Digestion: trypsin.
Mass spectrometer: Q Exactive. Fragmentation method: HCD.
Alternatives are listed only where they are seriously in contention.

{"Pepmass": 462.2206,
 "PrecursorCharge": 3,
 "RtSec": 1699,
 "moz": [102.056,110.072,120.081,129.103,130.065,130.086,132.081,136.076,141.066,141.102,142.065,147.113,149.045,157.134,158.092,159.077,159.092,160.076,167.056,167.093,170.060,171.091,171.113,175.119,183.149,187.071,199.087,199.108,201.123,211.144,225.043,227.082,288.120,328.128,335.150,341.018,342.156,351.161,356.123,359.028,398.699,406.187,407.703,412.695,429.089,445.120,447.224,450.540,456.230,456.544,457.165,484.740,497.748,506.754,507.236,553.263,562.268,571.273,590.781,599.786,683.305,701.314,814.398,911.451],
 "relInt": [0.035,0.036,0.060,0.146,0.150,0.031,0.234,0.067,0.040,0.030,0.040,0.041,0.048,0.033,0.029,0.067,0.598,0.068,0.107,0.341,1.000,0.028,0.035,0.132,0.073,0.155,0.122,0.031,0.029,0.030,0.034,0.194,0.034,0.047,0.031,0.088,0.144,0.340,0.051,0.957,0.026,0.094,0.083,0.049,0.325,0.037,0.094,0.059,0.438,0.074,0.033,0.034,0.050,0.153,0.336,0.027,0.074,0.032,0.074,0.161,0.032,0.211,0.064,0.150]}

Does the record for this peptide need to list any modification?
Yes, it carries carbamidomethylation on H7 and carbamidomethylation on C10.

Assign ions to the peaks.
- 159.09: immonium W
- 456.23: y7^2
- 351.16: y5^2
- 507.24: y4
- 701.31: y5
- 599.79: y10^2
- 187.07: internal GE
- 506.75: y8^2
- 911.45: y7
- 342.16: y5-H2O^2
- 175.12: y1
- 406.19: y3
- 447.22: y7-H2O^2
- 407.70: y6^2
- 456.54: parent-NH3^3
- 562.27: y9-H2O^2
- 590.78: y10-H2O^2
- 183.15: internal PL-CO
- 159.08: internal GE-CO
- 814.40: y6
- 497.75: y8-H2O^2
- 110.07: immonium H
- 171.11: internal TP-CO
- 102.06: immonium E
- 288.12: internal GET
- 571.27: y9^2
- 683.31: y5-H2O
- 335.15: y2
- 199.11: internal TP
- 211.14: internal PL
- 158.09: y1-NH3
- 398.70: y6-H2O^2

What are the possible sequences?
WGETPLH[Carbamidomethyl]TAC[Carbamidomethyl]R (prob. 0.90)

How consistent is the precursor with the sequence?
Against the calculated m/z of 462.2191, the error is +3.3 ppm.

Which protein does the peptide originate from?
Rabankyrin-5 (ANKFY1, Q9P2R3), residues 490 to 500.

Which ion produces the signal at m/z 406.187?
That peak, m/z 406.187, is y3: the last 3 residues (ACR), charge 1+.

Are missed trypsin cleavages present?
None were missed.